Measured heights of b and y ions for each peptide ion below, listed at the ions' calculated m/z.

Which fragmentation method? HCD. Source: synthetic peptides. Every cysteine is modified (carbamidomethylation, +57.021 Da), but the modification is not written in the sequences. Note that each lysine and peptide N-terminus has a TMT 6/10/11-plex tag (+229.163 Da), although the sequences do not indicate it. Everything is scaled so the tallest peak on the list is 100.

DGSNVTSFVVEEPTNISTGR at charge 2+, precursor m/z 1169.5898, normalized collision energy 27
-----
- 345.197 (67) = b1
- 702.362 (33) = b5
- 845.448 (100) = y8
- 974.490 (33) = y9
- 1136.578 (33) = b9
-----

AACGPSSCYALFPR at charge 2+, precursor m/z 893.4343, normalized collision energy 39
-----
- 175.119 (37) = y1
- 272.172 (100) = y2
- 301.207 (40) = b1
- 372.244 (24) = b2
- 419.240 (8) = y3
- 532.275 (13) = b3
- 589.297 (18) = b4
- 603.361 (6) = y5
- 766.425 (5) = y6
- 773.381 (8) = b6
- 860.413 (9) = b7
- 926.455 (6) = y7
- 1013.487 (4) = y8
- 1020.444 (12) = b8
- 1100.519 (2) = y9
- 1183.507 (7) = b9
- 1197.572 (10) = y10
- 1254.544 (25) = b10
- 1367.629 (6) = b11
- 1414.624 (7) = y12
- 1485.661 (8) = y13
- 1611.750 (2) = b13
-----

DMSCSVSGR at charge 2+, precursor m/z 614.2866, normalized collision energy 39
-----
- 175.119 (100) = y1
- 232.140 (16) = y2
- 319.172 (15) = y3
- 345.197 (9) = b1
- 418.241 (11) = y4
- 505.273 (19) = y5
- 563.270 (6) = b3
- 723.300 (30) = b4
- 810.332 (75) = b5
- 909.401 (32) = b6
- 996.433 (16) = b7
-----

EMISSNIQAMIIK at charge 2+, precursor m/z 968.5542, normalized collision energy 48
-----
- 359.213 (100) = b1
- 376.276 (31) = y1
- 489.360 (15) = y2
- 490.253 (69) = b2
- 602.444 (5) = y3
- 603.337 (29) = b3
- 690.369 (20) = b4
- 733.484 (2) = y4
- 777.401 (12) = b5
- 804.521 (1) = y5
- 891.444 (25) = b6
- 1004.528 (5) = b7
- 1132.587 (4) = b8
- 1203.624 (1) = b9
-----

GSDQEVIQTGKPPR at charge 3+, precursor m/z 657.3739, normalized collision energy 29
-----
- 175.119 (8) = y1
- 369.224 (35) = y3
- 489.251 (45) = b3
- 506.809 (19) = y7^2
- 563.351 (32) = y8^2
- 612.885 (55) = y9^2
- 617.309 (7) = b4
- 741.435 (100) = y11^2
- 746.352 (57) = b5
- 783.504 (14) = y5
- 801.449 (100) = b11^2
- 842.465 (6) = y13^2
- 845.420 (46) = b6
- 884.552 (19) = y6
- 958.504 (8) = b7
- 1012.610 (23) = y7
- 1125.694 (10) = y8
-----

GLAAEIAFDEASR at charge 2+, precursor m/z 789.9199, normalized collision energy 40
-----
- 175.119 (96) = y1
- 262.151 (23) = y2
- 287.192 (53) = b1
- 333.188 (32) = y3
- 400.276 (43) = b2
- 462.231 (99) = y4
- 471.313 (43) = b3
- 542.350 (35) = b4
- 577.258 (7) = y5
- 671.393 (100) = b5
- 784.477 (27) = b6
- 795.363 (8) = y7
- 855.514 (26) = b7
- 908.447 (15) = y8
- 1108.527 (6) = y10
- 1117.609 (10) = b9
- 1179.564 (5) = y11
-----